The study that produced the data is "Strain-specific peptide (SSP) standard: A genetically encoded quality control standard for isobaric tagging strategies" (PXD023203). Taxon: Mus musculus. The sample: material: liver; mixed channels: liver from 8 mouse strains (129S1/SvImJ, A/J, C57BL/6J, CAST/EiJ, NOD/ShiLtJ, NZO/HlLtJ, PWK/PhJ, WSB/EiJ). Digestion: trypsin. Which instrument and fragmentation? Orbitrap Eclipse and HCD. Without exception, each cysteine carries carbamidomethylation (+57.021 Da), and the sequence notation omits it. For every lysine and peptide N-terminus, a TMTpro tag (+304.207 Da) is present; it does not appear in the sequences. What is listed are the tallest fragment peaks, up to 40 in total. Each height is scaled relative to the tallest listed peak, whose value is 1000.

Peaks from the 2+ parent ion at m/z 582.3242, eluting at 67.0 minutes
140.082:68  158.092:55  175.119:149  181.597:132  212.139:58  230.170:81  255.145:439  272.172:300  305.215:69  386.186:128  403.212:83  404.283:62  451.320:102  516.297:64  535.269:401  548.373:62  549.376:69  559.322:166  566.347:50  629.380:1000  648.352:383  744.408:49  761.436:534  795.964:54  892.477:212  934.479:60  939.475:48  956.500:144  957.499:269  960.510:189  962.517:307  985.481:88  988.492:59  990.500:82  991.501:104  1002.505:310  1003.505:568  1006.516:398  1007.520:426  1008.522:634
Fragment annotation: {"175.119": "y1 +R", "272.172": "y2 +P", "403.212": "y3 +M", "516.297": "y4 +L", "629.380": "y5 +L", "744.408": "y6 +D", "535.269": "b2 +S(fo)D", "648.352": "b3 +L", "761.436": "b4 +L", "892.477": "b5 +M", "158.092": "y1-NH3", "255.145": "y2-NH3", "386.186": "y3-NH3", "305.215": "intact tag"}
Top candidate: S(fo)DLLMPR
Probability: 0.90
PTMs: formylation on S1
Molecular formula: C44[13C]7H87N11[15N]2O15S
Calculated mass: 1162.6341 Da
Mass error: -0.2 ppm
Matched intensity: 46%
Species: Mus musculus
Observed mass: 1162.634 Da
Order taken from the database: none